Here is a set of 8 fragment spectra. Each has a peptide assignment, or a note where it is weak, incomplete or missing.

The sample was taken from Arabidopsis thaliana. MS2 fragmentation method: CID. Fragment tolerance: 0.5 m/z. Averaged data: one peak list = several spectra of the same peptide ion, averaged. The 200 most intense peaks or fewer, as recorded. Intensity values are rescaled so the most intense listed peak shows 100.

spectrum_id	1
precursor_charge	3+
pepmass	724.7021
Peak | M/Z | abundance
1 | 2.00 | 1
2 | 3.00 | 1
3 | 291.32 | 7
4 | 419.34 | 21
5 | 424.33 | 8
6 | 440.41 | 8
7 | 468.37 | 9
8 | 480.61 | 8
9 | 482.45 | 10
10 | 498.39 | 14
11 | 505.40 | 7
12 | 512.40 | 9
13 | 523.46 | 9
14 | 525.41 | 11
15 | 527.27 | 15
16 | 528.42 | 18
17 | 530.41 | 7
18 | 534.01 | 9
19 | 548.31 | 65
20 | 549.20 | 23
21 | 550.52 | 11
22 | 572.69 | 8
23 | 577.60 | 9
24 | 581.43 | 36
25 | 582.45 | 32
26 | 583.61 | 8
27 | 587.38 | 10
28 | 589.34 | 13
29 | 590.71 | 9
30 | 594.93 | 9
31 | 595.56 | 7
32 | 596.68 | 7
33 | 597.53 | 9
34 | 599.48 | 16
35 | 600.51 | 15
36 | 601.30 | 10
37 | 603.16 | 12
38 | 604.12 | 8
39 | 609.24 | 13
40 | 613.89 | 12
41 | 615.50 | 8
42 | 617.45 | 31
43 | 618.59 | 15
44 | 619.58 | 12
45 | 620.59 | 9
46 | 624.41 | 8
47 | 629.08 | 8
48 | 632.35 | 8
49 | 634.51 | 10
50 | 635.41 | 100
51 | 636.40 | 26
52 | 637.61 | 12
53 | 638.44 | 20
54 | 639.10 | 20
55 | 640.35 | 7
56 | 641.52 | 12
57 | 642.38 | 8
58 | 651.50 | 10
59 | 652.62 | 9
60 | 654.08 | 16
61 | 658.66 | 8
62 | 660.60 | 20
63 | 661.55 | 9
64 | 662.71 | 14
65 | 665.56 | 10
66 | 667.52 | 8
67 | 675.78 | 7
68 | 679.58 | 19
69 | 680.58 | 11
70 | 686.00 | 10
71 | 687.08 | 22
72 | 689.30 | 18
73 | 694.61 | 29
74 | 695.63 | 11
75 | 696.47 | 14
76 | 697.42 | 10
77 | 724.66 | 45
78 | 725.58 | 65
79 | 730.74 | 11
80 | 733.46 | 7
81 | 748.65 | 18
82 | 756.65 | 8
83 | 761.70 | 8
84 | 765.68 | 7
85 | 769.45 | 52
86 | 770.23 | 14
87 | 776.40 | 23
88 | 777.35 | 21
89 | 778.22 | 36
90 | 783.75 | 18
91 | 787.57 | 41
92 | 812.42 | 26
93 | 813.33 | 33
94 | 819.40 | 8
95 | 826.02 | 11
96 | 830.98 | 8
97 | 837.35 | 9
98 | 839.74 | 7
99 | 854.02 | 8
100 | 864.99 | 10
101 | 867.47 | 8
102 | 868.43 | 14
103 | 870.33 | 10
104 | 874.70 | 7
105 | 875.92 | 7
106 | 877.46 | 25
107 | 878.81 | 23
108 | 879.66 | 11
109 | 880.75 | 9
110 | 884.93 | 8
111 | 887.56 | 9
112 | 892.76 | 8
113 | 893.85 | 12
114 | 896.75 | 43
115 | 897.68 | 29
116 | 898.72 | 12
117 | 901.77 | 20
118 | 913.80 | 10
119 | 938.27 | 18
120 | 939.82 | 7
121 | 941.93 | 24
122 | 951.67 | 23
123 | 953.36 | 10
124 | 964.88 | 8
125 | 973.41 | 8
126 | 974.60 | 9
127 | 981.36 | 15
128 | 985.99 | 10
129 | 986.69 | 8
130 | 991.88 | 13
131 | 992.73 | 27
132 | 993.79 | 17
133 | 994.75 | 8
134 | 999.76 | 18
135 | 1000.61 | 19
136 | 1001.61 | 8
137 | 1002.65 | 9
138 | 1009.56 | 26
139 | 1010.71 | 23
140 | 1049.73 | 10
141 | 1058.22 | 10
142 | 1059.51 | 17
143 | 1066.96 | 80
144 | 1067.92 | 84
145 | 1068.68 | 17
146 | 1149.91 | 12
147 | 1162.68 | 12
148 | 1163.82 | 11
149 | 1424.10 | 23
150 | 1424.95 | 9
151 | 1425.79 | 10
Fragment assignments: 419.34 [y3 +EDR] | 548.31 [y4 +E] | 635.41 [y5 +S] | 748.65 [y6 +L] | 877.46 [y7 +E] | 1162.68 [y10 +GLD] | 638.44 [y11^2+ +L] | 730.74 [y13^2+ +AI] | 1067.92 [b10] | 769.45 [b14^2+] | 813.33 [b15^2+ +S] | 999.76 [b18^2+ +EED] | 530.41 [y4-H2O] | 778.22 [y14-H2O^2+] | 696.47 [b6-NH3] | 992.73 [y8 or b9-H2O] | 549.20 [y4 M+1] | 636.40 [y5 M+1] | 1163.82 [y10 M+1]
Top hit: ELQ(+0.98)DIIAILGLDELSEEDR
Match confidence: 0.99

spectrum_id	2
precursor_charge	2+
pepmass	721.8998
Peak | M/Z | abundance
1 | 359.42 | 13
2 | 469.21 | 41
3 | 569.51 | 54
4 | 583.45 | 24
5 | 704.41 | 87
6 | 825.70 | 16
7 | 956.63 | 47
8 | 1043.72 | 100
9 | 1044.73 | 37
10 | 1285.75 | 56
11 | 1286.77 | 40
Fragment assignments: 359.42 [y3 +IAK(+28.03)] | 569.51 [y5 +PI] | 956.63 [y8 +IC(+57.02)N] | 1043.72 [y9 +S] | 1285.75 [y11 +LE] | 825.70 [y7-H2O] | 469.21 [b4-H2O] | 583.45 [b5-NH3] | 1044.73 [y9 M+1] | 1286.77 [y11 M+1]
Top hit: (+28.03)-ELESIC(+57.02)NPIIAK(+28.03)
Match confidence: 0.90

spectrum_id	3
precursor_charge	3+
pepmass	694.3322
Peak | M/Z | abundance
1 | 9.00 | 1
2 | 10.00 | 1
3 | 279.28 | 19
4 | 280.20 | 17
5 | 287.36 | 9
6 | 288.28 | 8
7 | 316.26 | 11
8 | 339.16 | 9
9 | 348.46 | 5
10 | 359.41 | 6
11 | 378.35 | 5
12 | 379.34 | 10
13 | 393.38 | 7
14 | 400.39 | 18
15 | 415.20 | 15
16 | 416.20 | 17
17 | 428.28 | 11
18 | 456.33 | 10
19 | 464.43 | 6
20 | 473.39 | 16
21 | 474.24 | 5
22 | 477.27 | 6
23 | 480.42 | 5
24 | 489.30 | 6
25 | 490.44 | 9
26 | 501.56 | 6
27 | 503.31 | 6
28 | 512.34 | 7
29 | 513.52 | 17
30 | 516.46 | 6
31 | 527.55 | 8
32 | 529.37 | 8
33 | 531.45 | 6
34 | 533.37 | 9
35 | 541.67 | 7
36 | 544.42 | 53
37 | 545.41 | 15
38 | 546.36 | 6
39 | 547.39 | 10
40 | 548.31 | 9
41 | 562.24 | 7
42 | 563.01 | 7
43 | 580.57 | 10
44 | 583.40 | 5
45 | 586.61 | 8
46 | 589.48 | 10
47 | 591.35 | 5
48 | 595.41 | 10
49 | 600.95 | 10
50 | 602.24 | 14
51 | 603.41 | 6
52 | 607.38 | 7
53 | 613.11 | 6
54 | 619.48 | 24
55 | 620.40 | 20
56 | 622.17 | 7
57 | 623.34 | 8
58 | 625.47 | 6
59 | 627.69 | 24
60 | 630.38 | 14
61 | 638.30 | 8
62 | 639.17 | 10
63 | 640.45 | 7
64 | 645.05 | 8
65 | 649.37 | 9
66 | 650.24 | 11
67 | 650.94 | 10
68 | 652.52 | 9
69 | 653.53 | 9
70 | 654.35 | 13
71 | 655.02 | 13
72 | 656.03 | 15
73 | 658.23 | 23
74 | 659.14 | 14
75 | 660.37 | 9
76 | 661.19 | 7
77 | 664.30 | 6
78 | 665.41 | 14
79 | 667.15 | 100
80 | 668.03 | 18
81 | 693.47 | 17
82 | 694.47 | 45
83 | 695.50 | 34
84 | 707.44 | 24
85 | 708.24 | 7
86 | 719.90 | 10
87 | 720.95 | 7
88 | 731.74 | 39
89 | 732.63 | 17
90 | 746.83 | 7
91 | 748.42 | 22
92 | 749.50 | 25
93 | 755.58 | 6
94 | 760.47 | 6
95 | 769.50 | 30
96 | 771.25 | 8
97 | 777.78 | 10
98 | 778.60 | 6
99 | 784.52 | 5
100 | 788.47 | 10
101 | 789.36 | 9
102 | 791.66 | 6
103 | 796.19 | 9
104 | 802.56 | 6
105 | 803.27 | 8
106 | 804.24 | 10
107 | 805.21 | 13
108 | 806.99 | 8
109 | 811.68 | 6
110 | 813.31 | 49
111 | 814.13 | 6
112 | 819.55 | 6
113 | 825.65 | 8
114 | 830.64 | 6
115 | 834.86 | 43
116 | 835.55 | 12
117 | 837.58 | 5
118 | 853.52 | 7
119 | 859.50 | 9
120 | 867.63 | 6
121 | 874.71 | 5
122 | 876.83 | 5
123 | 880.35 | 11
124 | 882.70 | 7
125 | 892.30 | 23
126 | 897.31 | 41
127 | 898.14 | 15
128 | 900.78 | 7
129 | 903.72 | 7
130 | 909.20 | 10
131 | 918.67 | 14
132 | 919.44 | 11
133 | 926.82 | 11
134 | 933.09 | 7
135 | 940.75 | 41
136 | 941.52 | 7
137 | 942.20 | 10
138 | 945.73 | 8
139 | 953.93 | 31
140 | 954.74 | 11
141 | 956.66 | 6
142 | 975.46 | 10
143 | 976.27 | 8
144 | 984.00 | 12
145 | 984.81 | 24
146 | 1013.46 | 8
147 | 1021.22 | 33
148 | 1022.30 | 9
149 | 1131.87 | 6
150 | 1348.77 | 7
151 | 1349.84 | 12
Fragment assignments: 359.41 [y3 +AIR] | 473.39 [y4 +N] | 544.42 [y5 +A] | 707.44 [y6 +Y] | 835.55 [y7 +Q] | 533.37 [y9^2+ +DD] | 638.30 [y11^2+ +PL] | 667.15 [y12^2+ +G] | 731.74 [y13^2+ +E] | 813.31 [y14^2+ +Y] | 749.50 [b6] | 769.50 [b13^2+] | 805.21 [b14^2+ +A] | 897.31 [b16^2+ +NA] | 953.93 [b17^2+ +I] | 456.33 [y4-NH3] | 788.47 [b7-H2O] | 316.26 [a3] | 474.24 [y4 M+1] | 545.41 [y5 M+1] | 708.24 [y6 M+1]
Top hit: VEN(+0.98)LYEGPLDDQYANAIR
Match confidence: 0.55
Runners-up: VENLYEGPLDDQ(+0.98)YANAIR - 0.45
Localization is not certain.

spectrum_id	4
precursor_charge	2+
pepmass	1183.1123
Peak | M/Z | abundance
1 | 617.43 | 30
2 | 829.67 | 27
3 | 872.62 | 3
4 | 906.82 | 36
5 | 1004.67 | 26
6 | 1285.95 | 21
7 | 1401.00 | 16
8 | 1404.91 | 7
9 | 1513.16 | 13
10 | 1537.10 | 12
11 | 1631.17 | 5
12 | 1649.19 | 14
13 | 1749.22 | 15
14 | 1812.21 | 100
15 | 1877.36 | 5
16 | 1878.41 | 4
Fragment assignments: 617.43 [y5] | 829.67 [y7 +LV] | 1285.95 [y11] | 1401.00 [y12 +N(+0.98)] | 906.82 [y16^2+] | 1537.10 [b13] | 1749.22 [b15 +LV]
Top hit: YYILPDSLN(+0.98)LETLLVEDTPR
Match confidence: 0.90

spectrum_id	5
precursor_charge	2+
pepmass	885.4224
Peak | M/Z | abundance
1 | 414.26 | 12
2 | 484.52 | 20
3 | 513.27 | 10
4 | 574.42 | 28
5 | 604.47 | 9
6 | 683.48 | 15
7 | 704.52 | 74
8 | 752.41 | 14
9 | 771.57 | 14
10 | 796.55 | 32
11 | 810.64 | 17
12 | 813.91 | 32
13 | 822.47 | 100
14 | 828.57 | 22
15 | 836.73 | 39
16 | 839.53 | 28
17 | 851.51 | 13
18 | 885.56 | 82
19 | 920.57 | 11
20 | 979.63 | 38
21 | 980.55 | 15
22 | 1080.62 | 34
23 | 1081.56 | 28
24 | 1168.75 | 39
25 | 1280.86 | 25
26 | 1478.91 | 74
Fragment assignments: 979.63 [y8] | 1080.62 [y9 +T] | 1280.86 [y11 +LS] | 1478.91 [y13 +PT] | 920.57 [b8] | 414.26 [y3-H2O] | 980.55 [y8 M+1] | 1081.56 [y9 M+1]
Top hit: YQPTLSTEM(+15.99)GTLQER
Match confidence: 0.90

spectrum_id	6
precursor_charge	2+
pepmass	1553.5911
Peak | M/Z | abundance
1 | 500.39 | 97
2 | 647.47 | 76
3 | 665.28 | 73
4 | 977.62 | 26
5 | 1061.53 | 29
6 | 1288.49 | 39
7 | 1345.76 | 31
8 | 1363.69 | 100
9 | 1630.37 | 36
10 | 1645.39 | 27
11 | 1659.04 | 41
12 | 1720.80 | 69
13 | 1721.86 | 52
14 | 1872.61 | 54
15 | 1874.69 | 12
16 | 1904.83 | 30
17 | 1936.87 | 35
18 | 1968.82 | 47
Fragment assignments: 500.39 [y4] | 647.47 [y5 +F] | 1363.69 [y11] | 1720.80 [y14 +DEL] | 665.28 [b6] | 1630.37 [b13] | 1872.61 [b15 +LE] | 1288.49 [b11-H3PO4] | 1721.86 [y14 M+1]
Top hit: (+28.03)-ETGGYES(+79.97)ES(+79.97)EEDELEEEAEEFVPEK(+28.03)
Match confidence: 0.60
Runners-up: (+28.03)-ET(+79.97)GGYESES(+79.97)EEDELEEEAEEFVPEK(+28.03) - 0.05; (+28.03)-ETGGY(+79.97)ES(+79.97)ESEEDELEEEAEEFVPEK(+28.03) - 0.05; (+28.03)-ET(+79.97)GGYES(+79.97)ESEEDELEEEAEEFVPEK(+28.03) - 0.05; anything else - 0.25
Localization is not certain.

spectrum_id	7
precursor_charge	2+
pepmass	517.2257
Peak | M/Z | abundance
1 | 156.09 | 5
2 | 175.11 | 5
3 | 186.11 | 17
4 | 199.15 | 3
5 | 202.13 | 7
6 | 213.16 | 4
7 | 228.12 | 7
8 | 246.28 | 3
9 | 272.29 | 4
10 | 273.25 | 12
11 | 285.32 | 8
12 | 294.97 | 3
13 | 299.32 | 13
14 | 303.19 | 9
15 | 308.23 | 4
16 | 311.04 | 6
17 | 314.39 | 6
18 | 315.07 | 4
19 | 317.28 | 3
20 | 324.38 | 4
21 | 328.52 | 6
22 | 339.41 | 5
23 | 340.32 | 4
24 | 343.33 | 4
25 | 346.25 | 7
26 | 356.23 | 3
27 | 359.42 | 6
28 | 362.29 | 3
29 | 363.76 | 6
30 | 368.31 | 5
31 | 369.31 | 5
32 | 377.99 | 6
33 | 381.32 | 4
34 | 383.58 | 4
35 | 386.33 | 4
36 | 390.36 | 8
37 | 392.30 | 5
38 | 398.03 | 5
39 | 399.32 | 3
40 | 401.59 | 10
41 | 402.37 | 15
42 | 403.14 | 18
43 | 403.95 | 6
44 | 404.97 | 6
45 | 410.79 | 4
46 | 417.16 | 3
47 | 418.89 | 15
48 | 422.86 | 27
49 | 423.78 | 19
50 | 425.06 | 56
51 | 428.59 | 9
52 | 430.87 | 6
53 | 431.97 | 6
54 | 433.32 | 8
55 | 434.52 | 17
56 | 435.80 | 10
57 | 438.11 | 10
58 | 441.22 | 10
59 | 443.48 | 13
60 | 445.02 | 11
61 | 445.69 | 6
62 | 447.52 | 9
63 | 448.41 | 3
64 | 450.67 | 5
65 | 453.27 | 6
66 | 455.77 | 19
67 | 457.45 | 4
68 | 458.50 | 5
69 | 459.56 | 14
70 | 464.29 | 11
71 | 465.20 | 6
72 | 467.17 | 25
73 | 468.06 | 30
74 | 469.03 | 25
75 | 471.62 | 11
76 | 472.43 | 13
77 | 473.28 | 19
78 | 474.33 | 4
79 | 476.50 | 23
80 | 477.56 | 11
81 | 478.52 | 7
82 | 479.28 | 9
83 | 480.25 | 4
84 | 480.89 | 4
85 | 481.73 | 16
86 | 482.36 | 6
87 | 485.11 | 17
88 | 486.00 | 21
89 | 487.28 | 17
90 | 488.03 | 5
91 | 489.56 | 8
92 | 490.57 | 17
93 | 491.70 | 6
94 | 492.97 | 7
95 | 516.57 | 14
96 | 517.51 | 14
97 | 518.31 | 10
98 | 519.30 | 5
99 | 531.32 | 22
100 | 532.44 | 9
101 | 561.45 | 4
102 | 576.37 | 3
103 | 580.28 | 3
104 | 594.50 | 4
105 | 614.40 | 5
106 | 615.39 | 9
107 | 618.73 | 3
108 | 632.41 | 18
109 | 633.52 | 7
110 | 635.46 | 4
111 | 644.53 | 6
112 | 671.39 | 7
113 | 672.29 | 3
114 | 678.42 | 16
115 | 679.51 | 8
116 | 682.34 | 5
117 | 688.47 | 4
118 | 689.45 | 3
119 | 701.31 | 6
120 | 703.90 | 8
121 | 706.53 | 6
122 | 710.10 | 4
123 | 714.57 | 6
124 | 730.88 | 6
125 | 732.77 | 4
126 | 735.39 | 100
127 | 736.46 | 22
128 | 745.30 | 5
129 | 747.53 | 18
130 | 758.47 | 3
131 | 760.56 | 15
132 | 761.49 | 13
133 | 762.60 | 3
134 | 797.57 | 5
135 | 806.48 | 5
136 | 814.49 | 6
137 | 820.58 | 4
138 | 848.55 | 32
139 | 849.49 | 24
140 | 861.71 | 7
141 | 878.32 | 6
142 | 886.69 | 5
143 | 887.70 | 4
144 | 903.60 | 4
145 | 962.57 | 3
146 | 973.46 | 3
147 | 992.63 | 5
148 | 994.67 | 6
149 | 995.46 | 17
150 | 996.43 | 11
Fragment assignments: 156.09 [y1 +H] | 303.19 [y2 +M(+15.99)] | 402.37 [y3 +V] | 531.32 [y4 +E] | 678.42 [y5 +M(+15.99)] | 735.39 [y6 +G] | 848.55 [y7 +L] | 425.06 [y7^2+] | 962.57 [y8 +N] | 186.11 [b2 +AN] | 299.32 [b3 +L] | 356.23 [b4 +G] | 632.41 [b6 +M(+15.99)E] | 614.40 [b6-H2O] | 615.39 [b6-NH3] | 532.44 [y4 M+1] | 633.52 [b6 M+1] | 679.51 [y5 M+1] | 736.46 [y6 M+1]
Top hit: ANLGM(+15.99)EVM(+15.99)H
Match confidence: 0.99

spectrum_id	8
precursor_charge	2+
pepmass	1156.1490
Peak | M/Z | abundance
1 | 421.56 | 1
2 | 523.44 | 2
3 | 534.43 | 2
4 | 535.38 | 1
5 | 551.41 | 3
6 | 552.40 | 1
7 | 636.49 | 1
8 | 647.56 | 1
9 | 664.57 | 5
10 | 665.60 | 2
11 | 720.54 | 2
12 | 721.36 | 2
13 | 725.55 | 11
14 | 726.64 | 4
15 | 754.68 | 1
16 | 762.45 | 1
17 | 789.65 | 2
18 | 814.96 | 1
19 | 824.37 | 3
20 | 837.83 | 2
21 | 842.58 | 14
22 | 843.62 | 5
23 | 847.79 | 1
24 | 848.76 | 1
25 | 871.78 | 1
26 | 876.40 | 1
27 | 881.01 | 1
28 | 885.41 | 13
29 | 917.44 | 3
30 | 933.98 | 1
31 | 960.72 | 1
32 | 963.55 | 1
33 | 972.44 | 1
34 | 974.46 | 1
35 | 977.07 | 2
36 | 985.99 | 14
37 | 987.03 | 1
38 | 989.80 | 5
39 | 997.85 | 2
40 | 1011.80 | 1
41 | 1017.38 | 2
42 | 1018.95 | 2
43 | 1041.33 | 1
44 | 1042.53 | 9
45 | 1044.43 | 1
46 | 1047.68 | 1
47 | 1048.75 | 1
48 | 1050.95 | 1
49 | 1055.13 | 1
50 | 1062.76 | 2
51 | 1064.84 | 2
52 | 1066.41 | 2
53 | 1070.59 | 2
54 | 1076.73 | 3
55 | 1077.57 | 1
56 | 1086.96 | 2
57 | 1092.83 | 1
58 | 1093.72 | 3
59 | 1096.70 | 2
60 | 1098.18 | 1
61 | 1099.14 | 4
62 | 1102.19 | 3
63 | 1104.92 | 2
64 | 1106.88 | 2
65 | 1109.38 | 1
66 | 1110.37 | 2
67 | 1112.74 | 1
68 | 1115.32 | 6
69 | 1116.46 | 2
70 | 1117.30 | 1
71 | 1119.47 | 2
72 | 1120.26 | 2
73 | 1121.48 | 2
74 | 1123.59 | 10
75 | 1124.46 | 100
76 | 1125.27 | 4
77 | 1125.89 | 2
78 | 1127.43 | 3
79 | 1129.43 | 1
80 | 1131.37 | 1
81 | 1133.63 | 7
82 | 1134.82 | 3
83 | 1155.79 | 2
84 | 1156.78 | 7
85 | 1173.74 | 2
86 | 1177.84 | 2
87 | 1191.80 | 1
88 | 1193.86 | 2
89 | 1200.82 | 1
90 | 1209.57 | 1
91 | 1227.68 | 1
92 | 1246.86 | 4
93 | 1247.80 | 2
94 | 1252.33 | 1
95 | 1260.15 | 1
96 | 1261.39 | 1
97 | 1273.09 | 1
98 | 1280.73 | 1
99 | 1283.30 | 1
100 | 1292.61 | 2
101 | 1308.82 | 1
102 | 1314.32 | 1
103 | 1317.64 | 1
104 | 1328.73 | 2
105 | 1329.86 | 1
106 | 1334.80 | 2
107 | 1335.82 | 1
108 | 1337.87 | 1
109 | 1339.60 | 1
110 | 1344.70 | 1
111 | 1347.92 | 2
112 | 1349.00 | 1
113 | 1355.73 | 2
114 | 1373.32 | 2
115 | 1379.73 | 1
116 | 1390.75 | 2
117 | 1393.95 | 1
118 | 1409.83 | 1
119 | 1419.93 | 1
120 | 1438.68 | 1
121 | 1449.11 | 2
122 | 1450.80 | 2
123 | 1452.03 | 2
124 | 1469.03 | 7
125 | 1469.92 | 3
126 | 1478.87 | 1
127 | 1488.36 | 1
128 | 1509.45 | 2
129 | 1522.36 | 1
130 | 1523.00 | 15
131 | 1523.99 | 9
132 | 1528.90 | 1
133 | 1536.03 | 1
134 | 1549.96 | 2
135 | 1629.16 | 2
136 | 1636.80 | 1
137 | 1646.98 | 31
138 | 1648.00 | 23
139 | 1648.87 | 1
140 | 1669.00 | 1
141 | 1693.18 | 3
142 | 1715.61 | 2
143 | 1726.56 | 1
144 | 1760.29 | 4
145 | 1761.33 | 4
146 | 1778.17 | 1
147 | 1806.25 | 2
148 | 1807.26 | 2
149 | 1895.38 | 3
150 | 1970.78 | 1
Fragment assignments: 842.58 [y7] | 989.80 [y8 +F] | 1076.73 [y9 +S] | 1133.63 [y10 +G] | 1246.86 [y11 +I] | 1347.92 [y12 +T] | 1646.98 [y15 +PTT] | 985.99 [y18^2+ +PIL] | 1042.53 [y19^2+ +L] | 1895.38 [b18] | 1629.16 [y15-H2O] | 1452.03 [b14-H2O] | 843.62 [y7 M+1] | 1077.57 [y9 M+1] | 1134.82 [y10 M+1] | 1247.80 [y11 M+1] | 1349.00 [y12 M+1] | 1648.00 [y15 M+1]
Top hit: LN(+0.98)LPILPTTTIGSFPQTVELR
Match confidence: 0.85
Runners-up: LNLPILPTTTIGSFPQ(+0.98)TVELR - 0.15
Localization is not certain.